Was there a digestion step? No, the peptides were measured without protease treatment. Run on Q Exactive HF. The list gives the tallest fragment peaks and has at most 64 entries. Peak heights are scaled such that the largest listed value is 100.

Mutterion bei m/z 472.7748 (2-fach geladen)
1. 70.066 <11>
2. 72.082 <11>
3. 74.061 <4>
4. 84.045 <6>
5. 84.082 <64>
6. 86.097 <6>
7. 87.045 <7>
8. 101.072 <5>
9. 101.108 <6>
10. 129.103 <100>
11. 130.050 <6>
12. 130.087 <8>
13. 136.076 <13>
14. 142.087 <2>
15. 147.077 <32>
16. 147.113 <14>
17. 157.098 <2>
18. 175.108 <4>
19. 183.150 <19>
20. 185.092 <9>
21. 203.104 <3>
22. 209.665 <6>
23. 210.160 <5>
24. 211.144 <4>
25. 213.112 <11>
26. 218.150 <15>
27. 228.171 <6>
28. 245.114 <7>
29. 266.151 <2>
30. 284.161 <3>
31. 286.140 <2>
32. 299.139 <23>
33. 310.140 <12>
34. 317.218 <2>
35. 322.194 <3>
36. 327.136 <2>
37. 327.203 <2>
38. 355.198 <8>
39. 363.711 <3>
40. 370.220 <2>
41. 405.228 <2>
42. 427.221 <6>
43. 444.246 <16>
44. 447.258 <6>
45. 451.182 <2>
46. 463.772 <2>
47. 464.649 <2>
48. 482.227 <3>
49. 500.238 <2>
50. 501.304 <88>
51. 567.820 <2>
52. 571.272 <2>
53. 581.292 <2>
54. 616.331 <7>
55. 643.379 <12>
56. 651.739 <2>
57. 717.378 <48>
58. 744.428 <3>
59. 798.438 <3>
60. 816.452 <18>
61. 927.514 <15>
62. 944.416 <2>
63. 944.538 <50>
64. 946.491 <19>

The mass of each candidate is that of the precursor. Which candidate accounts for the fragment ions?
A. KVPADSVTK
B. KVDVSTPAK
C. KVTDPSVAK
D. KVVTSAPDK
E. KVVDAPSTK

The answer is C.

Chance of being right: 0.99
Assignments:
70.066 → immonium P
72.082 → immonium V
74.061 → immonium T
84.082 → immonium K-NH3
101.108 → a_1
129.103 → y_1-H2O
130.087 → y_1-NH3
147.113 → y_1
210.160 → b_2-H2O
211.144 → b_2-NH3
218.150 → y_2
228.171 → b_2
266.151 → int PSV-H2O
284.161 → int PSV
317.218 → y_3
355.198 → b_7-H2O^2+
427.221 → b_4-NH3
444.246 → b_4
463.772 → precursor-H2O^2+
501.304 → y_5
616.331 → y_6
717.378 → y_7
798.438 → b_8
816.452 → y_8
944.538 → precursor